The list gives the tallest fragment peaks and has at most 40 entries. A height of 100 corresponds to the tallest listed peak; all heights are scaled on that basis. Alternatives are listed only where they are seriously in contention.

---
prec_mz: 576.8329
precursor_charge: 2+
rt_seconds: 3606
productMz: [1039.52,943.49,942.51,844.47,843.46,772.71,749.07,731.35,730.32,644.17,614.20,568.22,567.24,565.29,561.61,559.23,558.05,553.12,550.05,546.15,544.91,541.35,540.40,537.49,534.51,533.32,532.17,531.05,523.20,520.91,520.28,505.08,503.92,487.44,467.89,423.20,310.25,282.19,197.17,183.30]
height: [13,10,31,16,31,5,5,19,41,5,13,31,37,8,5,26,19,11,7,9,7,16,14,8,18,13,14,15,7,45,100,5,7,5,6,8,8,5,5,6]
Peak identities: y9 2+ at 520.28 | y6 at 730.32 | y5 at 567.24 | y8 at 942.51 | y7 at 843.46 | y6 M+1 at 731.35 | y7 M+1 at 844.47 | y9 at 1039.52 | y8 M+1 at 943.49 | b3 at 310.25 | b4 at 423.20
First choice: IPVLYGEVEK[+6.0201], very high
Modified residues: a heavy SILAC label on K10
Molecular formula: C48[13C]6H87N11O16
Calculated mass: 1151.6534 Da
Mass error: -1.8 ppm
Matched intensity: 48%
Bonds covered: 5 of 9
Species: Mus musculus
Neutral mass: 1151.651 Da
Residues whose order the peaks leave open: G6-K10

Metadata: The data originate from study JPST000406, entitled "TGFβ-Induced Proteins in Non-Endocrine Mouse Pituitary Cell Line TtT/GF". Species: Mus musculus. Proteins were cut into peptides with trypsin. Spectrometer: LTQ Orbitrap. Fragment masses are of low resolution, good to about 0.5 m/z.